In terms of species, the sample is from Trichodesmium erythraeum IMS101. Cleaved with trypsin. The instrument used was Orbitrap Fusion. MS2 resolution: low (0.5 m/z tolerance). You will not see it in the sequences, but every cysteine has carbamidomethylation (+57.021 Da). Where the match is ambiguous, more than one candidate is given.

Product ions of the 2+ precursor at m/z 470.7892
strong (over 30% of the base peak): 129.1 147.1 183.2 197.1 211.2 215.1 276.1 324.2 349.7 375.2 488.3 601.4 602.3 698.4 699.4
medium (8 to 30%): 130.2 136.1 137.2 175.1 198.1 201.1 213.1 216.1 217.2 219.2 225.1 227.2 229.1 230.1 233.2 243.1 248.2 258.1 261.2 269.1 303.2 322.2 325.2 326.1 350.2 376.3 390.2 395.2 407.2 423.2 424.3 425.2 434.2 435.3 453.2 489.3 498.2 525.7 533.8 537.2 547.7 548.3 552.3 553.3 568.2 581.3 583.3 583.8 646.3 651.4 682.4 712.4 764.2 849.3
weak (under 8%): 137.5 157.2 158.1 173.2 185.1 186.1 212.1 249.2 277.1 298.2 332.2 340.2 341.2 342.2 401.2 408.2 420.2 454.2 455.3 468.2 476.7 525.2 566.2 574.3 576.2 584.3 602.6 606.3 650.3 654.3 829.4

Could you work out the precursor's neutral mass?
939.564 Da [(m/z − 1.00728) × 2].

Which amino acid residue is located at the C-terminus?
That is lysine (K).

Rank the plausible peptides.
ELPLIVEK
Confidence: 0.99

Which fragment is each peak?
129.1 y1-H2O | 147.1 y1 | 215.1 a2 | 225.1 b2-H2O | 243.1 b2 | 258.1 y2-H2O | 276.1 y2 | 322.2 b3-H2O | 340.2 b3 | 349.7 y6²⁺ | 375.2 y3 | 376.3 y3 isotope | 435.3 b4-H2O | 453.2 b4 | 488.3 y4 | 489.3 y4 isotope | 548.3 b5-H2O | 566.2 b5 | 601.4 y5 | 602.3 y5 isotope | 698.4 y6 | 699.4 y6 isotope

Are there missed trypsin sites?
Count: 0.

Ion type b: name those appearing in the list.
b2, b3, b4 and b5.